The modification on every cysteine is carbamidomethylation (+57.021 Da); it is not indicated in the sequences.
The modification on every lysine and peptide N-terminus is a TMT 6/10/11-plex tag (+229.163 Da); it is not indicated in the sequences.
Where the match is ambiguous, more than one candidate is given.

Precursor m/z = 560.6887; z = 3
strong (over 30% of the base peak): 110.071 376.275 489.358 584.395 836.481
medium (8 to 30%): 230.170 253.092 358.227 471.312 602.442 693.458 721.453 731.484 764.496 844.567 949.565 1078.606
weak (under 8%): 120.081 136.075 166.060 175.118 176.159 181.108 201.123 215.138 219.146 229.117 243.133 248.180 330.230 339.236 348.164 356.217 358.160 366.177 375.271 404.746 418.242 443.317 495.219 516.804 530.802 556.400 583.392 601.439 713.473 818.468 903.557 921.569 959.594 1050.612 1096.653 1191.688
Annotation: 376.275 [y1+], 489.358 [y2+], 602.442 [y3+], 731.484 [y4+], 844.567 [y5+], 959.594 [y6+], 1096.653 [y7+], 358.227 [b1+], 471.312 [b2+], 584.395 [b3+], 721.453 [b4+], 836.481 [b5+], 949.565 [b6+], 1078.606 [b7+], 1191.688 [b8+], 713.473 [y4-H2O+], 818.468 [b5-H2O+], 530.802 [b7-H2O++], 330.230 [a1+], 443.317 [a2+], 556.400 [a3+], 693.458 [a4+], 921.569 [a6+], 1050.612 [a7+], 201.123 [DL-CO internal], 215.138 [LE-CO internal], 229.117 [DL internal], 243.133 [LE internal], 253.092 [HD internal], 356.217 [LEL internal], 358.160 [DLE internal], 366.177 [LHD internal], 495.219 [HDLE internal], 110.071 [imm H], 230.170 [tag ion]
Proposed peptides:
#1 QLLHDLELLK [0.99]
Mods: only the fixed ones
Theoretical neutral mass: 1679.0387 Da
Protein: Progesterone-induced-blocking factor 1 (NEMVEDRAFT_v1g239527, A7RN61)
Position in protein: 71-80

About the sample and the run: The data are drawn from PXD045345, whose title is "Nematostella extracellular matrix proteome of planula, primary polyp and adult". The sample is from Nematostella vectensis. Proteins were proteolysed with trypsin. Instrument of acquisition: Q Exactive.